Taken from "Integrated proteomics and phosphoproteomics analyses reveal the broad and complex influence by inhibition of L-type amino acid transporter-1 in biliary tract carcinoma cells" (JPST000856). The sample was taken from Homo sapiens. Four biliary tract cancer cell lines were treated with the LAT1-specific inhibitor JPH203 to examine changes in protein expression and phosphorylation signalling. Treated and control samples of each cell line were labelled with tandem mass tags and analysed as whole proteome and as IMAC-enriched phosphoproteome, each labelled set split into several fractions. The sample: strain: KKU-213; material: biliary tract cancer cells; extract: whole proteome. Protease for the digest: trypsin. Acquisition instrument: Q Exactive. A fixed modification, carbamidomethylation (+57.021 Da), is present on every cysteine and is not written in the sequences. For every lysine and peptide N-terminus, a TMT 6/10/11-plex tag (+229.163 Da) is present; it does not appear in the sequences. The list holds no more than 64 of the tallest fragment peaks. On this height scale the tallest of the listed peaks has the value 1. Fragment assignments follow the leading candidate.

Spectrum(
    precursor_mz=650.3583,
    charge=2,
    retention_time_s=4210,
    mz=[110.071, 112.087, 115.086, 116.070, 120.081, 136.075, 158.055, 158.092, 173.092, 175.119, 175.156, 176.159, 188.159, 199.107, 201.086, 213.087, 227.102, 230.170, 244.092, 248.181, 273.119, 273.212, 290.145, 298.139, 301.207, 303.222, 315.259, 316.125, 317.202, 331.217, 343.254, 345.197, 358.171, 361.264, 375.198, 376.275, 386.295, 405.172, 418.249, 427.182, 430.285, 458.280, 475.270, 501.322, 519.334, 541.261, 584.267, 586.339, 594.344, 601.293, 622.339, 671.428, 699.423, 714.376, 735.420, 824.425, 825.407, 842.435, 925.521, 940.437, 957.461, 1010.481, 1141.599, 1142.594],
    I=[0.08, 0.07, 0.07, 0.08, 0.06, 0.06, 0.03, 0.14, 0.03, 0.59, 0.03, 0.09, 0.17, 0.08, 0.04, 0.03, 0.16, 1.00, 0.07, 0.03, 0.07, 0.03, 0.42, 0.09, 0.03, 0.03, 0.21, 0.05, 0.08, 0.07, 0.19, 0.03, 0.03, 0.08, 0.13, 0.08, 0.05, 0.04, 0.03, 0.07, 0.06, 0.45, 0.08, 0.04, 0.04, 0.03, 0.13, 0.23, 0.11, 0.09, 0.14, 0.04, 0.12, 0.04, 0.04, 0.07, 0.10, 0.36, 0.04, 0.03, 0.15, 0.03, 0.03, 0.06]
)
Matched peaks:
tag ion	230.170
y1	175.119
b2	458.280
y7	842.435
b3	586.339
a1	315.259
b1	343.254
PE internal	227.102
y8	957.461
y1-NH3	158.092
y5-NH3	584.267
y3	375.198
b4	699.423
y7-NH3	825.407
PEA internal	298.139
y5	601.293
PE-CO internal	199.107
y7-H2O	824.425
immonium R-NH3	112.087
PEAE internal	427.182
N[Deamidated]Q internal	244.092
a2	430.285
EA internal	201.086
y6	714.376
a4	671.428
b6	925.521
y3-NH3	358.171
y8-NH3	940.437
EA-CO internal	173.092
Plausible peptides:
1) IN[Deamidated]QLPEAER (secure)
Theoretical neutral mass: 1298.7033 Da | Mass error: -1.0 ppm | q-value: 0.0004 | Taxon: Homo sapiens | Observed mass: 1298.702 Da